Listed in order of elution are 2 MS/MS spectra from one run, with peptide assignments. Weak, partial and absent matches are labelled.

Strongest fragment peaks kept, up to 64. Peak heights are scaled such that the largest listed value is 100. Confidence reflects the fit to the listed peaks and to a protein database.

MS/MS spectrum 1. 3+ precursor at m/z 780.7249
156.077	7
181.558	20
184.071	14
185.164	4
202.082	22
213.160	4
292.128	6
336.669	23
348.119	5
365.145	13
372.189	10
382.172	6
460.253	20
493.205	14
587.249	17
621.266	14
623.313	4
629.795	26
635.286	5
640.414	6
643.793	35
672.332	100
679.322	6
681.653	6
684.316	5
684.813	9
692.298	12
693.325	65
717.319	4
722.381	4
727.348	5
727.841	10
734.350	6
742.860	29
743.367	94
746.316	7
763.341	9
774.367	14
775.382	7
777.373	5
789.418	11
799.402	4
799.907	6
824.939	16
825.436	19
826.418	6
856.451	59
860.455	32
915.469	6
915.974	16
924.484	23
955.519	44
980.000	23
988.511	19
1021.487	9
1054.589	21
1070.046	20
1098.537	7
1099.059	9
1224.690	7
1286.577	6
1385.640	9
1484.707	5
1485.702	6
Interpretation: (cam)-SGYQQAASEHGLVVIAPDTSPR (65%); alternatively another sequence or form (35%)
Identified fragments: b2-H2O 184.071, LV-CO internal 185.164, b2 202.082, LV internal 213.160, YQ internal 292.128, y6++ 336.669, b3 365.145, y7++ 372.189, y4 460.253, b4 493.205, b11++ 587.249, b5 621.266, b12++ 643.793, y6 672.332, b13-H2O++ 684.316, b13-NH3++ 684.813, b6 692.298, b13++ 693.325, b14-NH3++ 734.350, b14++ 742.860, y7 743.367, b7-NH3 746.316, b7 763.341, y15++ 789.418, b15++ 799.402, b15++ isotope 799.907, y16++ 824.939, y16++ isotope 825.436, y8 856.451, y17++ 860.455, y18-NH3++ 915.974, y18++ 924.484, y9 955.519, y19-NH3++ 980.000, y19++ 988.511, y10 1054.589, y20++ 1070.046, y12 1224.690, b12 1286.577, b13 1385.640, b14 1484.707, b14 isotope 1485.702

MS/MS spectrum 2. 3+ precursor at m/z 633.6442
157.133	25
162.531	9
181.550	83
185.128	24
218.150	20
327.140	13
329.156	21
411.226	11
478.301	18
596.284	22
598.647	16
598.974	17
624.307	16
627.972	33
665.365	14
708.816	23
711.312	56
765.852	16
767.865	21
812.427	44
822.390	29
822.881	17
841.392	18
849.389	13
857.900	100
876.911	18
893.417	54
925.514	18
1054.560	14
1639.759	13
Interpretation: LAALNPESNTSGLDIFAK + a calcium ion in place of two protons (+37.947 Da) (site open) (40%); alternatively another sequence or form (60%)
Identified fragments: a2 157.133, b2 185.128, y2 218.150, y4 478.301, precursor-NH3+++ 627.972, y13++ 708.816, y15++ 822.390, y16-NH3++ 849.389, y16++ 857.900, y17++ 893.417

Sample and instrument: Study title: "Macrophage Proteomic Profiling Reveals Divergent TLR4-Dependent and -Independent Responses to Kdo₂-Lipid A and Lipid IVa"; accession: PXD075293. Biological source: Mus musculus. Immortalized mouse bone-marrow-derived macrophages were stimulated with hexa-acylated Kdo2-lipid A or tetra-acylated lipid IVa extracellularly, by transfection, or by Pam3CSK4 priming followed by transfection (non-canonical inflammasome stimulation), and profiled by label-free proteomics. These runs are a pilot comparing acyloxyacyl hydrolase (AOAH) knockout and wild-type macrophages under double stimulation with Kdo2-lipid A. Sample conditions: strain: immortalized bone-marrow-derived macrophages (iBMDM); material: cells; genotype: wild type; treatment: Pam3CSK4 priming then transfected Kdo2-lipid A (double stimulation); time: 6 h priming then 24 h transfection. Proteolysis was carried out with trypsin. Instrument: LTQ Orbitrap Elite, HCD.